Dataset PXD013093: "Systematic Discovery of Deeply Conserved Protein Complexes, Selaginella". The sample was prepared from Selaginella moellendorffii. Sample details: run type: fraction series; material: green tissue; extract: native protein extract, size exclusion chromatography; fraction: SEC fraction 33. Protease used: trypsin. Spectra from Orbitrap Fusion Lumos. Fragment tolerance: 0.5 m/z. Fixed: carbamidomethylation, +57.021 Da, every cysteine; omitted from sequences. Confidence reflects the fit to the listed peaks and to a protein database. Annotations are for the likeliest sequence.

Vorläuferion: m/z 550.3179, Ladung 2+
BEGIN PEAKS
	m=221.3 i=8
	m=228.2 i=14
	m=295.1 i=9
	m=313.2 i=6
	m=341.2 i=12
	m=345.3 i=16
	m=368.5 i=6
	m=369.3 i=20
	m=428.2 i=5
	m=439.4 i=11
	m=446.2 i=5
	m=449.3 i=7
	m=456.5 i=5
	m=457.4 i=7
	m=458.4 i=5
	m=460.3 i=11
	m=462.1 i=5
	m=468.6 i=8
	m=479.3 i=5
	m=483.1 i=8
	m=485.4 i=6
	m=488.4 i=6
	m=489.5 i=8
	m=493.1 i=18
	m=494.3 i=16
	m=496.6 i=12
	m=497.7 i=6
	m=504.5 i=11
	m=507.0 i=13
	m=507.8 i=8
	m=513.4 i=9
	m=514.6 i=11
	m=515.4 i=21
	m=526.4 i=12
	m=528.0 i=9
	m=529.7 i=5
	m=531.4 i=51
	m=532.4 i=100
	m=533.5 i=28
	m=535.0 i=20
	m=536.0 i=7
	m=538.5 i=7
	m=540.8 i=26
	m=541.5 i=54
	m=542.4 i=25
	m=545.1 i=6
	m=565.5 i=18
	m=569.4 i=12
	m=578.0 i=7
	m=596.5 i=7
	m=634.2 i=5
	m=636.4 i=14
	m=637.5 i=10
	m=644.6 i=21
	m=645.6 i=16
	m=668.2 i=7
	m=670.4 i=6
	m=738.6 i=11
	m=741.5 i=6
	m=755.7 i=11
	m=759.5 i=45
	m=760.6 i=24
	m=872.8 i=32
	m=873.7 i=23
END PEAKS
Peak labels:
| m/z | ion |
|---|---|
| 345.3 | y(3) |
| 531.4 | y(4) |
| 644.6 | y(5) |
| 759.5 | y(6) |
| 872.8 | y(7) |
| 228.2 | b(2) |
| 341.2 | b(3) |
| 456.5 | b(4) |
| 569.4 | b(5) |
| 741.5 | y(6)-H2O |
| 439.4 | b(4)-NH3 |
| 541.5 | precursor-H2O^2+ |
| 760.6 | y(6) M+1 |
Possible peptides:
* LNLDLWVAR	99%
Mods: none | Formula: C51H82N14O13 | Monoisotopic mass: 1098.6186 Da | Backbone bonds with an ion: 5 of 8 | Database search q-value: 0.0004 | Measured neutral mass: 1098.621 Da